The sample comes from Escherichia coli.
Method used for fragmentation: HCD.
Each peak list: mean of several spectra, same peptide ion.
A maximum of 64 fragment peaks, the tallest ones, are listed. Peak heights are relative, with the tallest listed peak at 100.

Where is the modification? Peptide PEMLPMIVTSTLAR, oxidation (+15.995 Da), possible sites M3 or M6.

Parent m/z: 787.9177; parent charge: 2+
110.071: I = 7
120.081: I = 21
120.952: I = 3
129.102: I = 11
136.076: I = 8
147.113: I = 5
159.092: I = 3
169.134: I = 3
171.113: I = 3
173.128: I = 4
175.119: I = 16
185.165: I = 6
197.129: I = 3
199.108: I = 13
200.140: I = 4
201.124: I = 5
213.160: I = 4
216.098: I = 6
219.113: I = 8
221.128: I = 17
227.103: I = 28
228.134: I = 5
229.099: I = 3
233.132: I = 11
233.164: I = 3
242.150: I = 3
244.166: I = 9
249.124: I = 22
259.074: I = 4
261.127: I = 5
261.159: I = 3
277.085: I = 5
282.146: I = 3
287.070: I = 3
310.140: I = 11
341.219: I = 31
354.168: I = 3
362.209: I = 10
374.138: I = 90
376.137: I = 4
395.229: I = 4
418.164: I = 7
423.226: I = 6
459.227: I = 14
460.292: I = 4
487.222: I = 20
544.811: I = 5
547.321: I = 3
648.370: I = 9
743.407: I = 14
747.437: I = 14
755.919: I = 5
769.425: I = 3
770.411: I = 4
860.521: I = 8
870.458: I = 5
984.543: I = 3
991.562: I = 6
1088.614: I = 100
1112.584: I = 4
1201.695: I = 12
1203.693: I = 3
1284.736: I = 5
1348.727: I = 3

Result: site M3, PEM[+15.9949]LPMIVTSTLAR. The observation of b3+ at 374.138, b4+ at 487.222 and y10+ at 1088.614 is consistent with M3 and inconsistent with M6.

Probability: 0.99
Labelled peaks:
- y1+, 175.119
- y4+, 460.292
- y5+, 547.321
- y6+, 648.370
- y7+, 747.437
- y8+, 860.521
- y9+, 991.562
- y10+, 1088.614
- y10++, 544.811
- y11+, 1201.695
- y12+, 1348.727
- b2+, 227.103
- b3+, 374.138
- b4+, 487.222
- y12-CH4SO+, 1284.736
- b3-CH4SO+, 310.140
- b4-CH4SO+, 423.226
- a2+, 199.108
- a4+, 459.227
- prec-CH4SO++, 755.919
- internal-VT-CO, 173.128
- internal-IV-CO, 185.165
- internal-VT, 201.124
- internal-IV, 213.160
- internal-PM, 229.099
- internal-M[+15.9949]L-CO, 233.132
- internal-EM[+15.9949]-H2O, 259.074
- internal-M[+15.9949]L, 261.127
- internal-EM[+15.9949], 277.085